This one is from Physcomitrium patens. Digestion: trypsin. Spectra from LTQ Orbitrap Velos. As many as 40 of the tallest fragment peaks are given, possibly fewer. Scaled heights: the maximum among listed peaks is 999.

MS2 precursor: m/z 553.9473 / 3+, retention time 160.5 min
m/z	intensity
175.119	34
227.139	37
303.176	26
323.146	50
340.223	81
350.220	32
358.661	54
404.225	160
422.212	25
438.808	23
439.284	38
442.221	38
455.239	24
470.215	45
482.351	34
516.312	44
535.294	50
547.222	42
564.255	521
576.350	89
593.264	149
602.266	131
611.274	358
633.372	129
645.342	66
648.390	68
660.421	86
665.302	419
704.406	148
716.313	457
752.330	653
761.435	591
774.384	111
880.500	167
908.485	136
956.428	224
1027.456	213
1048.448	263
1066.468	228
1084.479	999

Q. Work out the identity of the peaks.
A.
ion	m/z
y10	1084.479
y6	752.330
b8	761.435
y4	564.255
y5	665.302
y11++	611.274
y10-H2O	1066.468
y8	956.428
y9	1027.456
y3	404.225
b7	704.406
y11-H2O++	602.266
b6	633.372
b5	576.350
b3	340.223
internal HGAG	323.146
y4-NH3	547.222
b2	227.139
y1	175.119
internal IVH	350.220
y2	303.176

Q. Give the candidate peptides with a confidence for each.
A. (+42.01)-AIIVHGAGFSTC(+57.02)TQR, probability 0.99

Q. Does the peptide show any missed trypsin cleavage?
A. No missed cleavages.